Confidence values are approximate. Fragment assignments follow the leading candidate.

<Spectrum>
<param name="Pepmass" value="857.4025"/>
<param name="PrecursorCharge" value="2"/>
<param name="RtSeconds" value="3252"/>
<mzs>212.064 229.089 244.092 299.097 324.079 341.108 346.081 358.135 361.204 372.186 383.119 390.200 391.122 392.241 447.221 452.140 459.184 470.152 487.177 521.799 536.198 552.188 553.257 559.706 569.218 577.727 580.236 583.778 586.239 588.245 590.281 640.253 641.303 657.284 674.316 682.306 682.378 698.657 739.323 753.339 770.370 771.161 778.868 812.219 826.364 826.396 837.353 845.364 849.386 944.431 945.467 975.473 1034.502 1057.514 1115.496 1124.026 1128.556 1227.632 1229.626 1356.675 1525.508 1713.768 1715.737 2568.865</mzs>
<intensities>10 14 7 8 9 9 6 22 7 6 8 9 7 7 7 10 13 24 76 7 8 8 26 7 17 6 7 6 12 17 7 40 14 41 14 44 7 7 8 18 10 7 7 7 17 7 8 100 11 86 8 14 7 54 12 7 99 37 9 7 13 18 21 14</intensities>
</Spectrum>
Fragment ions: y3 390.200, y4 553.257, y5 682.306, y6 845.364, y7 944.431, y8 1057.514, y9 1128.556, y10 1227.632, y11 1356.675, b2 229.089, b3 358.135, b4 487.177, b5 586.239, b6 657.284, b7 770.370, y3-H2O 372.186, b2-NH3 212.064, b3-NH3 341.108, b4-NH3 470.152, b5-NH3 569.218, b6-NH3 640.253, b7-NH3 753.339, a4 459.184, int NE 244.092, int EYQD 536.198
Candidate peptides: {"NNEEVALVYEYQDK": 0.99}
Modifications: none | Elemental formula: C75H112N18O28 | Precursor error: +0.6 ppm | Intensity explained: 68% | Bonds covered: 10 of 13 | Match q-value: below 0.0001 | Source protein: Complement C1q-like protein 4 (LOC106566534, A0A1S3LGM9) | Location: 174-187 | Order not shown by the fragments: Q12-K14

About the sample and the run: Digestion of the proteins employed trypsin. The instrument in this experiment was timsTOF Pro.